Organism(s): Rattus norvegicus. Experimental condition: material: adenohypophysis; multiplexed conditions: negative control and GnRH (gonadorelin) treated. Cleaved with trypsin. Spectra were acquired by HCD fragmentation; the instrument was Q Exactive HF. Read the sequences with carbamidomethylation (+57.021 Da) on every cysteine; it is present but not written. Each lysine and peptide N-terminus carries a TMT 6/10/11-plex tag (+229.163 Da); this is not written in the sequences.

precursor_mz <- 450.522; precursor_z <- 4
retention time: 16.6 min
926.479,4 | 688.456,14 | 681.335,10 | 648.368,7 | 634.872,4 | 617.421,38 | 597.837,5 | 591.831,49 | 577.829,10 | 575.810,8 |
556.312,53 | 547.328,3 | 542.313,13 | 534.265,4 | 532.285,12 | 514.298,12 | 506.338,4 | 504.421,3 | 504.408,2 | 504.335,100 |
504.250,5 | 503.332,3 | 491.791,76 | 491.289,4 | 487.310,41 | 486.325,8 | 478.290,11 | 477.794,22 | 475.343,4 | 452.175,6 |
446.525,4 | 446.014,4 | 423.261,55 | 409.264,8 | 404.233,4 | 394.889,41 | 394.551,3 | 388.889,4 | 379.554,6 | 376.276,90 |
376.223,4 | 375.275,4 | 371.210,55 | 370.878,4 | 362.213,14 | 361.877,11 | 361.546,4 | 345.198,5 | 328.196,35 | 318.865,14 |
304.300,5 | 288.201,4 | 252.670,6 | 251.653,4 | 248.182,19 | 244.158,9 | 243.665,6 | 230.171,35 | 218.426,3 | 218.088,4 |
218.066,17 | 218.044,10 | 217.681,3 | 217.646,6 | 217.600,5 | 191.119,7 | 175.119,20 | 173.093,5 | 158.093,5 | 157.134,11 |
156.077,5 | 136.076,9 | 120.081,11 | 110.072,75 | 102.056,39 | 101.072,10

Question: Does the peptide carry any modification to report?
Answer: The answer is no.

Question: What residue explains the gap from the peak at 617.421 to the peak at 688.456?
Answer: The interval measures 71.035 and matches alanine (A), residue mass 71.037.

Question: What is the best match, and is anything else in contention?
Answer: EKEHEALQK (99%)

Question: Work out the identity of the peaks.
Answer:
101.072	immonium Q
102.056	immonium E
110.072	immonium H
230.171	tag ion
244.158	y2-NH3²⁺
252.670	y2²⁺
328.196	b4³⁺
371.210	b5³⁺
376.276	y1
394.889	b6³⁺
423.261	b3²⁺
486.325	y2-H2O
487.310	y2-NH3
491.791	b4²⁺
504.335	y2
556.312	b5²⁺
591.831	b6²⁺
617.421	y3
648.368	b7²⁺
688.456	y4

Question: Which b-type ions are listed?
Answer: b3, b4, b5, b6 and b7.